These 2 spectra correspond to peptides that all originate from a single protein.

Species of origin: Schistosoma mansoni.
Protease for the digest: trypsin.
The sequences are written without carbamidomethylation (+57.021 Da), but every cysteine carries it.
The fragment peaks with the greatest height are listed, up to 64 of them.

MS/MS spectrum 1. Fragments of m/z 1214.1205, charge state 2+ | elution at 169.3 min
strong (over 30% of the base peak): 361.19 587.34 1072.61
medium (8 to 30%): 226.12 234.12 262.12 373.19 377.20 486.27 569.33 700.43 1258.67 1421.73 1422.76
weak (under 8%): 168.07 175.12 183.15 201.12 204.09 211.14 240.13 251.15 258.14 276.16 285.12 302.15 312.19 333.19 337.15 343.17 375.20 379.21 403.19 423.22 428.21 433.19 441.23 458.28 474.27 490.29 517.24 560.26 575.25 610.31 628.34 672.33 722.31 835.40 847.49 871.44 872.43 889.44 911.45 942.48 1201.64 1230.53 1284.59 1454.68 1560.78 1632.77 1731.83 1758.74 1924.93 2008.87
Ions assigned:
587.34  y5
361.19  b3
1072.61  y9
262.12  b2
234.12  a2
373.19  internal PQF
377.20  y3
700.43  y6
226.12  internal PQ
1258.67  y11
486.27  internal PQFL
1421.73  y12
569.33  y5-H2O
474.27  b4
441.23  internal PLTE
847.49  y7
312.19  internal PLT
490.29  y4
183.15  internal LP-CO
343.17  b3-H2O
211.14  internal LP
201.12  internal LS
276.16  y2
889.44  b9-H2O
333.19  a3
1201.64  y10
258.14  y2-H2O
What it could be:
  NFVLSSSATVYGEPQFLPLTEK (0.99)

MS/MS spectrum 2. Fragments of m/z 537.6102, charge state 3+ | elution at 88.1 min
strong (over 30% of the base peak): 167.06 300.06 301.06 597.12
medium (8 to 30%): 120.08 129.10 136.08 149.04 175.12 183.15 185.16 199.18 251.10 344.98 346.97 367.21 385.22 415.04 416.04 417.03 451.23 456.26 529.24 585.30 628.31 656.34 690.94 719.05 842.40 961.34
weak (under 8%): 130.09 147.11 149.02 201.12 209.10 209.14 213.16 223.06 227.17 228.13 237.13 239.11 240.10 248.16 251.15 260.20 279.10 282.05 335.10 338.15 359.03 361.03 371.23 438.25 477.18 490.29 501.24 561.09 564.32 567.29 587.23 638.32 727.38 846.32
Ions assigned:
529.24  b4
251.10  a2
842.40  b7
628.31  b5
656.34  y6
136.08  immonium Y
451.23  internal HVVD
129.10  y1-H2O
456.26  y4
585.30  y5
367.21  y3-H2O
385.22  y3
147.11  y1
567.29  y5-H2O
248.16  y2
338.15  internal EAH
727.38  b6
279.10  b2
130.09  y1-NH3
638.32  y6-H2O
501.24  a4
438.25  y4-H2O
What it could be:
  DYIHVVDLAEAHTK (0.99)

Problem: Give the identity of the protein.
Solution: UDP-glucose 4-epimerase (G4VEM1).

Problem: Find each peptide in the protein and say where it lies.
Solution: NFVLSSSATVYGEPQFLPLTEK (124-145), DYIHVVDLAEAHTK (238-251).

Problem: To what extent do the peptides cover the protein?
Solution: Sequence coverage: 36/350 residues, 10%.